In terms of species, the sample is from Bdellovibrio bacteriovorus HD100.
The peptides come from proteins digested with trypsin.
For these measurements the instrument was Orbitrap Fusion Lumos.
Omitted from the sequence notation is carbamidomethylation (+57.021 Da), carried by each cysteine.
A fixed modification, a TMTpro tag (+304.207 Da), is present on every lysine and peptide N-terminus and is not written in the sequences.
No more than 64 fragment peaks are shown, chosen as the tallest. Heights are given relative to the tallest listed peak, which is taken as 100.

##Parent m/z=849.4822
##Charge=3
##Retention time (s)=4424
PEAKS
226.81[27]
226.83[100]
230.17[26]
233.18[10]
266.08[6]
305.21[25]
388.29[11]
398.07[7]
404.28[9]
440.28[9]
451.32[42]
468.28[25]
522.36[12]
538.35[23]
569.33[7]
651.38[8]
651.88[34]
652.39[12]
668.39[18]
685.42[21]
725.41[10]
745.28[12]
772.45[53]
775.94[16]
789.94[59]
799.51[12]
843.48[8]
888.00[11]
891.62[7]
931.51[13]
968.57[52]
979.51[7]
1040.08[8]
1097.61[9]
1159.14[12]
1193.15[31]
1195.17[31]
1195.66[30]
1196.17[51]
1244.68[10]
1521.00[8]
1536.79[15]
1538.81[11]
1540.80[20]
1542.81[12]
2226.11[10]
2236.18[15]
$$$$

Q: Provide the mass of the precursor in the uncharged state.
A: Result 2545.425 Da; calc: (m/z − 1.00728) × 3.

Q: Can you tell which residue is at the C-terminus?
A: That is lysine (K).

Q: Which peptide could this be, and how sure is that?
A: YTVSKDFEPVSFSK
Estimated confidence: high, 99%

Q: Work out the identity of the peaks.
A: 451.32 y1+, 538.35 y2+, 685.42 y3+, 772.45 y4+, 968.57 y6+, 1097.61 y7+, 1244.68 y8+, 1040.08 y13++, 468.28 b1+, 569.33 b2+, 668.39 b3+, 651.88 b6++, 725.41 b7++, 789.94 b8++, 888.00 b10++, 931.51 b11++, 440.28 a1+, 843.48 precursor-H2O+++, 305.21 intact tag

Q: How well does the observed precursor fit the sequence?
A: The mass error is -0.1 ppm, as the calculated m/z is 849.4823.

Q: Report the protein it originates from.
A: Component of the Tol biopolymer transport system (Bd2053, Q6MLF8), residues 474 to 487.